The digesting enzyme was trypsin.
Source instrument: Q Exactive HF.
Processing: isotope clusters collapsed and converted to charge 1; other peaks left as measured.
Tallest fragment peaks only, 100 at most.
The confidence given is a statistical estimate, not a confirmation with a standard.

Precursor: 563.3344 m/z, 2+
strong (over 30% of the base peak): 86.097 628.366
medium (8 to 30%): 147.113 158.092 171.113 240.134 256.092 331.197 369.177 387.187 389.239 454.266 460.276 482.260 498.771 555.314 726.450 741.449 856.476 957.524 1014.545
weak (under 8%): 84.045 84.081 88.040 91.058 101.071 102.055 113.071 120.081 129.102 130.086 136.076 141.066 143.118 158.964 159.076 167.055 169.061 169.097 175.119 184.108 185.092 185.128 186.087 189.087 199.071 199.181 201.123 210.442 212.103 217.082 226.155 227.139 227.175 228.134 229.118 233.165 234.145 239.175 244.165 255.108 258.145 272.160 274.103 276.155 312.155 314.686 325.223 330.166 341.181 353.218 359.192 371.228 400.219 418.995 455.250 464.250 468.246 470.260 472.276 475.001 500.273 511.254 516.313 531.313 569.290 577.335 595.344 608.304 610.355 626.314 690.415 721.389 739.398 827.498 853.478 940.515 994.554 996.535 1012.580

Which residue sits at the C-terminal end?
Residue: arginine (R).

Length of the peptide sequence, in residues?
Number of residues: 10.

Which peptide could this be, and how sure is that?
IGQTPLVELR (prob. 0.99)

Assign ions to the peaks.
175.119 (y1), 516.313 (y4), 726.450 (y6), 827.498 (y7), 1012.580 (y9), 171.113 (b2), 400.219 (b4), 610.355 (b6), 158.092 (y1-NH3), 143.118 (a2), 84.045 (Imm-E-H2O), 86.097 (Imm-L/I), 101.071 (Imm-Q), 102.055 (Imm-E)